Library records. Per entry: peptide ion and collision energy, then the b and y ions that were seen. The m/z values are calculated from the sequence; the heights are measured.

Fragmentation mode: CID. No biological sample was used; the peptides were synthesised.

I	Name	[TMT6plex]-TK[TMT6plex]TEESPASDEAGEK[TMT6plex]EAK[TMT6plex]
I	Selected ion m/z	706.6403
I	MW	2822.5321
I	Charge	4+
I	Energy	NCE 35
m/z;abundance;ion
888.973;1.00;y(13)^2
660.382;0.29;y(8)^2
845.457;0.25;y(12)^2
595.861;0.19;y(7)^2
752.898;0.19;b(10)^2
688.476;0.14;b(2)
467.310;0.11;y(4)^2
567.824;0.10;b(6)^2
651.869;0.10;b(8)^2
459.787;0.09;b(4)^2
524.308;0.09;b(5)^2
560.342;0.08;y(6)^2
695.385;0.08;b(9)^2
761.412;0.08;y(10)^2
817.420;0.08;b(11)^2
447.313;0.07;y(2)
945.970;0.07;b(14)^2
576.355;0.06;y(3)
796.930;0.06;y(11)^2
793.083;0.05;b(16)^3
816.762;0.05;b(17)^3
563.974;0.04;y(12)^3
750.069;0.04;b(15)^3
852.938;0.04;b(12)^2
953.494;0.04;y(14)^2
376.276;0.03;y(1)
616.350;0.03;b(7)^2
531.832;0.02;y(5)^2
679.013;0.02;y(15)^3
717.896;0.02;y(9)^2
881.449;0.02;b(13)^2
933.613;0.02;y(4)
1047.609;0.02;b(5)
1068.539;0.02;y(16)^2
1134.641;0.02;b(6)
1247.168;0.02;y(17)^2
395.265;0.01;b(3)^2
592.984;0.01;y(13)^3
635.998;0.01;y(14)^3
1018.015;0.01;y(15)^2
1119.677;0.01;y(6)

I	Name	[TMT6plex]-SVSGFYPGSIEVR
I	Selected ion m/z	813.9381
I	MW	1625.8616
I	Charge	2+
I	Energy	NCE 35
m/z;abundance;ion
870.456;1.00;b(6)
757.420;0.74;y(7)
1211.605;0.53;y(11)
707.393;0.51;b(5)
1353.689;0.48;b(11)
920.484;0.30;y(8)
1124.573;0.30;y(10)
274.187;0.24;y(2)
1310.674;0.24;y(12)
416.271;0.21;b(2)
503.303;0.20;b(3)
317.202;0.18;b(1)
1452.757;0.15;b(12)
1067.552;0.14;y(9)
560.324;0.12;b(4)
1111.562;0.10;b(9)
1224.646;0.10;b(10)
1024.530;0.06;b(8)
660.367;0.05;y(6)
403.230;0.03;y(3)
603.346;0.03;y(5)
516.314;0.01;y(4)
967.509;0.01;b(7)

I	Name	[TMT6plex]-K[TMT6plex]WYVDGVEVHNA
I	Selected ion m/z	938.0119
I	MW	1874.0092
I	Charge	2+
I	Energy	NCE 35
m/z;abundance;ion
893.488;1.00;b(11)^2
1150.666;0.71;b(5)
836.467;0.56;b(10)^2
767.937;0.54;b(9)^2
718.403;0.45;b(8)^2
1534.867;0.35;b(9)
725.358;0.27;y(7)
1435.799;0.18;b(8)
1306.756;0.14;b(7)
341.157;0.08;y(3)
587.428;0.08;b(1)
1035.639;0.08;b(4)
773.507;0.06;b(2)
653.882;0.05;b(7)^2
840.385;0.05;y(8)
440.225;0.04;y(4)
1288.596;0.04;y(11)
569.268;0.03;y(5)
1207.688;0.03;b(6)
551.762;0.02;y(10)^2
604.347;0.02;b(6)^2
1102.516;0.02;y(10)

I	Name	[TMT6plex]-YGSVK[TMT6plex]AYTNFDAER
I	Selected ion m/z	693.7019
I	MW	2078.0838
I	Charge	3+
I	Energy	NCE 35
m/z;abundance;ion
852.953;1.00;b(11)^2
952.993;0.30;b(13)^2
375.199;0.18;y(3)
843.936;0.17;y(13)^2
721.906;0.14;b(9)^2
888.472;0.12;b(12)^2
614.361;0.11;b(7)^2
532.829;0.09;b(6)^2
497.310;0.08;b(5)^2
664.884;0.07;b(8)^2
795.440;0.06;b(10)^2
376.172;0.03;y(6)^2
1015.448;0.03;y(8)
1086.485;0.03;y(9)
393.234;0.02;b(1)
537.287;0.02;b(3)
636.355;0.02;b(4)
637.294;0.02;y(5)
751.337;0.02;y(6)
490.226;0.01;y(4)
771.909;0.01;y(11)^2
1227.714;0.01;b(7)

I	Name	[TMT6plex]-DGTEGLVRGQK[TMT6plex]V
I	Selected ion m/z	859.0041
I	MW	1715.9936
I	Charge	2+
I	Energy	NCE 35
m/z;abundance;ion
686.909;1.00;y(11)^2
800.465;0.13;b(11)^2
543.353;0.11;y(8)^2
1085.699;0.08;y(8)
632.309;0.06;b(4)
660.424;0.06;y(4)
1372.811;0.05;y(11)
345.197;0.04;b(1)
802.414;0.03;b(6)
475.344;0.02;y(2)
689.330;0.02;b(5)
816.525;0.02;y(5)
901.483;0.02;b(7)
915.594;0.02;y(6)
1057.584;0.02;b(8)
503.266;0.01;b(3)
607.875;0.01;y(9)^2
1214.742;0.01;y(9)
1242.664;0.01;b(10)

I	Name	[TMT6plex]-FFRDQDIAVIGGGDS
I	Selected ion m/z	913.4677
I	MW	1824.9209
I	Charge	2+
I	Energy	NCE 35
m/z;abundance;ion
860.946;1.00;b(14)^2
661.359;0.88;b(9)^2
717.901;0.60;b(10)^2
611.825;0.54;b(8)^2
1038.521;0.37;b(6)
1321.710;0.34;b(9)
795.435;0.33;b(4)
746.411;0.25;b(11)^2
774.922;0.20;b(12)^2
803.433;0.19;b(13)^2
1222.642;0.19;b(8)
1434.794;0.15;b(10)
1151.605;0.14;b(7)
505.225;0.12;y(6)
576.306;0.12;b(7)^2
680.408;0.10;b(3)
788.415;0.06;y(9)
604.294;0.05;y(7)
392.141;0.04;y(5)
675.331;0.04;y(8)
1031.500;0.04;y(11)
1449.697;0.04;y(14)
725.352;0.03;y(14)^2
923.494;0.03;b(5)
377.239;0.02;b(1)
524.307;0.02;b(2)
1302.628;0.02;y(13)
1491.816;0.02;b(11)